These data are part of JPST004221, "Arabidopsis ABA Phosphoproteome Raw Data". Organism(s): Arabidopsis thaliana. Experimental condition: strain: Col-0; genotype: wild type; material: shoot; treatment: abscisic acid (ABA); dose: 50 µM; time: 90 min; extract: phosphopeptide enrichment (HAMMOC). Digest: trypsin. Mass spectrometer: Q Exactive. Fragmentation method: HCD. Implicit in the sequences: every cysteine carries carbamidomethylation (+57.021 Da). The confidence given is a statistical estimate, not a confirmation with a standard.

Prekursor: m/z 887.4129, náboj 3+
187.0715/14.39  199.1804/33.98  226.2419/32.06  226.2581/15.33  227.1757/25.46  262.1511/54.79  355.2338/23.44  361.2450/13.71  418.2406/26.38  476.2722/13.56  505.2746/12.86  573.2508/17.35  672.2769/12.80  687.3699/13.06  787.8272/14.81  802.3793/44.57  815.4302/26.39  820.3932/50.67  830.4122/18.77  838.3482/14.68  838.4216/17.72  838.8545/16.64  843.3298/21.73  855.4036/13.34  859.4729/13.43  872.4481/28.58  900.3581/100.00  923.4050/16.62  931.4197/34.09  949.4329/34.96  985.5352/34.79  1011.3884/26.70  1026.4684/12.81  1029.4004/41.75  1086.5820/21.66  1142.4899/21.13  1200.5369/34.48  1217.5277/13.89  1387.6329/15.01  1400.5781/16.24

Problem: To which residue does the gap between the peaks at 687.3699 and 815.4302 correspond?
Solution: The spacing of 128.0603 matches glutamine (Q), whose residue mass is 128.0586.

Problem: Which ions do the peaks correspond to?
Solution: 262.1511 = y2, 418.2406 = y4, 505.2746 = y5, 672.2769 = y6, 843.3298 = y8, 900.3581 = y9, 1029.4004 = y10, 1142.4899 = y11, 1400.5781 = y15, 787.8272 = y17++, 838.3482 = y18++, 923.4050 = y20++, 1217.5277 = y26++, 227.1757 = b2, 355.2338 = b3, 687.3699 = b7, 815.4302 = b8, 872.4481 = b9, 985.5352 = b10, 1086.5820 = b11, 802.3793 = y9-H3PO4, 931.4197 = y10-H3PO4, 1011.3884 = y10-H2O, 199.1804 = a2, 187.0715 = internal EG, 838.8545 = y18++ iso1

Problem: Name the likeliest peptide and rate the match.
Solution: ILQSSSAQGLTSSGGGSLEGGNS[Phospho]SGVSR, 90% or ILQSSSAQGLTSSGGGSLEGGNSS[Phospho]GVSR, 5%
Localization is not certain.